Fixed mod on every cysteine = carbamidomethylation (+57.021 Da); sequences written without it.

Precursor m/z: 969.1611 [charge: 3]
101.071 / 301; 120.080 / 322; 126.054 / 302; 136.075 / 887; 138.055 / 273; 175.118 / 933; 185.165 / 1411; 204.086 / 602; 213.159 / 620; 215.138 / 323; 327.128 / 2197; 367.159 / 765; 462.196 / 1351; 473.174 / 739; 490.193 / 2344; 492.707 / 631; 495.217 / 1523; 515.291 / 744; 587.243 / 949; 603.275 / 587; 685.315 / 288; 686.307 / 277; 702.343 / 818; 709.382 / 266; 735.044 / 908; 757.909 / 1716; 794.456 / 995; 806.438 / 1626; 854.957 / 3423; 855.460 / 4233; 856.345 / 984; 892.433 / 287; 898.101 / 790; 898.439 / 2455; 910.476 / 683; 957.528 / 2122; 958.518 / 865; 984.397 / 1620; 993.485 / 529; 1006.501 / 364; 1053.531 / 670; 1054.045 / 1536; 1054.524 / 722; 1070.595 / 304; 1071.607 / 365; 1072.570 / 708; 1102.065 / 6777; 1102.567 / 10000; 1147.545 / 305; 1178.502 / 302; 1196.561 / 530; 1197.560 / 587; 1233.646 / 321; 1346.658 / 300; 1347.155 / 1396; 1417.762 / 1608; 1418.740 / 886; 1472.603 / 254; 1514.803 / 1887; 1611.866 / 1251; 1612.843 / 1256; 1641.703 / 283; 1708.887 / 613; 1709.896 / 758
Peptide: LVPDNYPPGDQPPPPSYIYGAQHLLR picked at isotope +1 [90%]
Modified residues: none | Molecular formula: C135H198N34O38 | Theoretical neutral mass: 2903.4606 Da | Explained intensity: 72% | Bonds covered: 11 of 25 | Precursor neutral mass: 2904.461 Da (M+1 peak) | Stretches of unproven order: L1-V2, P3-Y6, P8-Q11, P15-Y17, G20-L25
Identified fragments:
101.071 / 301 "Q immonium"; 120.080 / 322 "?"; 126.054 / 302 "?"; 136.075 / 887 "Y immonium"; 138.055 / 273 "?"; 175.118 / 933 "y1"; 185.165 / 1411 "a2"; 204.086 / 602 "?"; 213.159 / 620 "b2"; 215.138 / 323 "?"; 327.128 / 2197 "internal PDN"; 367.159 / 765 "internal PPGD"; 462.196 / 1351 "?"; 473.174 / 739 "?"; 490.193 / 2344 "internal PDNY"; 492.707 / 631 "?"; 495.217 / 1523 "internal PPGDQ"; 515.291 / 744 "?"; 587.243 / 949 "internal PDNYP"; 603.275 / 587 "?"; 685.315 / 288 "b6-NH3"; 686.307 / 277 "?"; 702.343 / 818 "b6"; 709.382 / 266 "y12++"; 735.044 / 908 "?"; 757.909 / 1716 "y13++"; 794.456 / 995 "y7"; 806.438 / 1626 "y14++"; 854.957 / 3423 "y15++"; 855.460 / 4233 "y15++ iso1"; 856.345 / 984 "?"; 892.433 / 287 "?"; 898.101 / 790 "?"; 898.439 / 2455 "?"; 910.476 / 683 "y16-NH3++"; 957.528 / 2122 "y8"; 958.518 / 865 "?"; 984.397 / 1620 "?"; 993.485 / 529 "?"; 1006.501 / 364 "?"; 1053.531 / 670 "y19++"; 1054.045 / 1536 "?"; 1054.524 / 722 "?"; 1070.595 / 304 "y9"; 1071.607 / 365 "y9 iso1"; 1072.570 / 708 "?"; 1102.065 / 6777 "y20++"; 1102.567 / 10000 "y20++ iso1"; 1147.545 / 305 "?"; 1178.502 / 302 "?"; 1196.561 / 530 "b11"; 1197.560 / 587 "b11 iso1"; 1233.646 / 321 "?"; 1346.658 / 300 "y24++"; 1347.155 / 1396 "y24++ iso1"; 1417.762 / 1608 "y12"; 1418.740 / 886 "?"; 1472.603 / 254 "?"; 1514.803 / 1887 "y13"; 1611.866 / 1251 "y14"; 1612.843 / 1256 "?"; 1641.703 / 283 "?"; 1708.887 / 613 "y15"; 1709.896 / 758 "y15 iso1"

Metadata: Source species: Homo sapiens. Sample details: fraction: 02. Digestion enzyme: trypsin. The method of fragmentation was HCD.